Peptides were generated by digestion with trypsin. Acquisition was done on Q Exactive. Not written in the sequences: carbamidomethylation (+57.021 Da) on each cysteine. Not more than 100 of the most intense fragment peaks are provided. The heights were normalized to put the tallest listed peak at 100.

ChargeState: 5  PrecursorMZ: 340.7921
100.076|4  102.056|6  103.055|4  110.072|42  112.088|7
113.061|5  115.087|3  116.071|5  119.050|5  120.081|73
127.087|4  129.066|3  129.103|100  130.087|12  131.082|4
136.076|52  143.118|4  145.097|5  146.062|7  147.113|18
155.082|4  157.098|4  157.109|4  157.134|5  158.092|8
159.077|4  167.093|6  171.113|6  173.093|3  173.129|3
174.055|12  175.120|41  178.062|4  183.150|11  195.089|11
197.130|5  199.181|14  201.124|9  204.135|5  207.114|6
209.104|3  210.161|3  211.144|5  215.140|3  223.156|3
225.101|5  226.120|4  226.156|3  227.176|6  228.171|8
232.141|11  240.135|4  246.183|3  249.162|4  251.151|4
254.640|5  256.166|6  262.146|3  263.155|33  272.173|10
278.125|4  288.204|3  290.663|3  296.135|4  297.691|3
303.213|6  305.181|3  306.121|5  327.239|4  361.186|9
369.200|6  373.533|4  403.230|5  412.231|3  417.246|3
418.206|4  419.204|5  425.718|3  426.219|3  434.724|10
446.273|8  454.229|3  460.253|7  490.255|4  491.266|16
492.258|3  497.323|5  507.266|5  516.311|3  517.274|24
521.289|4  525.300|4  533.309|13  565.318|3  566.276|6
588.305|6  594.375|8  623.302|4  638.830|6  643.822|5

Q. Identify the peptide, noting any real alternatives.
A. VKVPTGHLEVDGHRR
Match confidence: 99%

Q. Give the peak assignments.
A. imm H 110.072; y1 175.120; y4++ 263.155; y8++ 491.266; y7++ 434.724; y1-NH3 158.092; b2 228.171; imm R-NH3 112.088; y10++ 588.305; imm E 102.056; y11++ 638.830; b4-NH3++ 204.135; b2-NH3 211.144; y4-NH3++ 254.640; int. TGH 296.135; b3 327.239; int. TGH-H2O 278.125; y4 525.300; y1-H2O 157.109; y9+++ 373.533; y5-NH3 623.302; y11+++ 426.219; y7-H2O++ 425.718; b2-H2O 210.161